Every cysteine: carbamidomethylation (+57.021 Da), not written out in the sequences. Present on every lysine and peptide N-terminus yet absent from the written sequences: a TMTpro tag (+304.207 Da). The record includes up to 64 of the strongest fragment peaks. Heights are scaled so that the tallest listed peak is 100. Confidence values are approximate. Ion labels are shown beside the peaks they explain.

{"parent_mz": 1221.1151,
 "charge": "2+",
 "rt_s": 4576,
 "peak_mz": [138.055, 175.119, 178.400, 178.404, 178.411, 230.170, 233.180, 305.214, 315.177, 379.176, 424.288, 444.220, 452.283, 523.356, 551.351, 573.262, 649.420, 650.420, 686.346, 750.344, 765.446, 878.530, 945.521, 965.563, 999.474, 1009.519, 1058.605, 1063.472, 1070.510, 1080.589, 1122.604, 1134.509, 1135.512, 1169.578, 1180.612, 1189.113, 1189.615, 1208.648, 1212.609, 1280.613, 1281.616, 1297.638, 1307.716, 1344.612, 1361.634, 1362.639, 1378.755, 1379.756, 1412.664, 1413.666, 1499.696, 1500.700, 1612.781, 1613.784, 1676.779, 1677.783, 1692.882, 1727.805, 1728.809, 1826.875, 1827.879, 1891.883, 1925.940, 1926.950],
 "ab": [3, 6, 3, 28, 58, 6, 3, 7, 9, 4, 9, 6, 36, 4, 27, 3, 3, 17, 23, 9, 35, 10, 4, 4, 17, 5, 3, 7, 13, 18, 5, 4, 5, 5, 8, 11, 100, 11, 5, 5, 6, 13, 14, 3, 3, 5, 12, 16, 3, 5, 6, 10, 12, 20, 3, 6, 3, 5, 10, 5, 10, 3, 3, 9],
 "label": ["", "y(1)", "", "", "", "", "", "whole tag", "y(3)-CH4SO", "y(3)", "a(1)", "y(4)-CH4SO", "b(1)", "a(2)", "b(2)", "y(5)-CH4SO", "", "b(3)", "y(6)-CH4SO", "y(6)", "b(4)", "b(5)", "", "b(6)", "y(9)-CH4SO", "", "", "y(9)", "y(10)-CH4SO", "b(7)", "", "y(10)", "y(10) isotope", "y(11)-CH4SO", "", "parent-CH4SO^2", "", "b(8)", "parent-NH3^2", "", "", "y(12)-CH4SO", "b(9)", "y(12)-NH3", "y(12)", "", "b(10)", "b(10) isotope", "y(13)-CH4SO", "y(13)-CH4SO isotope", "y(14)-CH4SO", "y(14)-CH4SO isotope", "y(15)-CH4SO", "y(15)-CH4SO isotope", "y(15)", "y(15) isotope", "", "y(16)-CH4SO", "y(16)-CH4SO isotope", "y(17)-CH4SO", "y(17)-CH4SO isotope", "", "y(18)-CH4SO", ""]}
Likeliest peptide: FVVDLSDQVAPTDIEEGM(+15.99)R
P(correct): 99%
Not ruled out: -
Modifications: oxidation on M18; Monoisotopic mass: 2440.2116 Da; Precursor mass error: +1.6 ppm; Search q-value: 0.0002; Protein match: 26S proteasome regulatory subunit 7 (PSMC2, P35998); Organism: Homo sapiens

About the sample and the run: This one is from Homo sapiens. Sample conditions: strain: HCT116; material: cell lysate; extract: soluble fraction after 48-58 °C heat gradient; multiplexed treatments: water control, O-acetyl-ADP-ribose, ADP-ribose, nicotinamide, NAD, AMP (1 mM each). Proteins were digested with trypsin. Fragmentation: HCD; instrument: Orbitrap Fusion Lumos.